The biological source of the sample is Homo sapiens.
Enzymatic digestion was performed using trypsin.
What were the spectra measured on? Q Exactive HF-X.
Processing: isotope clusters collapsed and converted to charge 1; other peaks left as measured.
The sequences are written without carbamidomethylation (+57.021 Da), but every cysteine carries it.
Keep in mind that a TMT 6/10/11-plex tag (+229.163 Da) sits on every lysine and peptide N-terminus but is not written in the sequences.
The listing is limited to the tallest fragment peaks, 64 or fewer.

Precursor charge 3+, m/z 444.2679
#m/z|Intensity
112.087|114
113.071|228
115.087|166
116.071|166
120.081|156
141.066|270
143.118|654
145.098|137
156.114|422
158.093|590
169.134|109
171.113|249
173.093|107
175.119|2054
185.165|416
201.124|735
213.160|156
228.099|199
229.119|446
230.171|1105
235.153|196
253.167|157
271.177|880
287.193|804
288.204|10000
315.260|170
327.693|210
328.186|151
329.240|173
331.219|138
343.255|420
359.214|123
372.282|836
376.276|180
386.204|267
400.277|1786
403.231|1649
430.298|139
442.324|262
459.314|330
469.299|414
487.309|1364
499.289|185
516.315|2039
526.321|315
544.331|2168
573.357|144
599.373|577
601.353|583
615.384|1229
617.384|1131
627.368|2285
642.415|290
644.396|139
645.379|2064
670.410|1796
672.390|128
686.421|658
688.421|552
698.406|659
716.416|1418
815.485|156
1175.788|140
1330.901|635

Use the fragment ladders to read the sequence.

The precursor's neutral mass is 1329.782 Da, given m/z 444.2679 and charge 3+.

The y ions, taken from the C-terminus, build up from water plus a proton (19.018):
y1 175.119: +156.101 = R
y2 288.204: +113.085 = L/I
y3 403.231: +115.027 = D
y4 516.315: +113.084 = L/I
y5 615.384: +99.069 = V
y6 686.421: +71.037 = A
Intact peptide (MH+) less the final y ion: 644.37 = an open gap

b series, reading in from the N-terminus, initial value a proton (1.007):
b1 287.193: +286.186 = G with the terminal +229.16
b2 400.277: +113.084 = L/I
b3 487.309: +87.032 = S
b4 544.331: +57.022 = G
b5 645.379: +101.048 = T
b6 716.416: +71.037 = A
b7 815.485: +99.069 = V

The peptide comes out as GLSGTAVLDLR, calculated mass 1329.782 Da. The mass differences alone cannot distinguish L from I.

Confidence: very high
Annotated peaks: 175.119 y1; 288.204 y2; 403.231 y3; 516.315 y4; 615.384 y5; 686.421 y6; 287.193 b1; 400.277 b2; 487.309 b3; 544.331 b4; 645.379 b5; 716.416 b6; 815.485 b7; 158.093 y1-NH3; 271.177 y2-NH3; 386.204 y3-NH3; 499.289 y4-NH3; 469.299 b3-H2O; 526.321 b4-H2O; 627.368 b5-H2O; 698.406 b6-H2O; 372.282 a2; 459.314 a3; 617.384 a5; 688.421 a6; 143.118 internal-AV-CO; 145.098 internal-TA-CO; 171.113 internal-AV; 173.093 internal-TA; 185.165 internal-VL-CO; 201.124 internal-LS; 213.160 internal-VL; 229.119 internal-LD; 328.186 internal-VLD; 112.087 R-NH3 immonium; 230.171 intact tag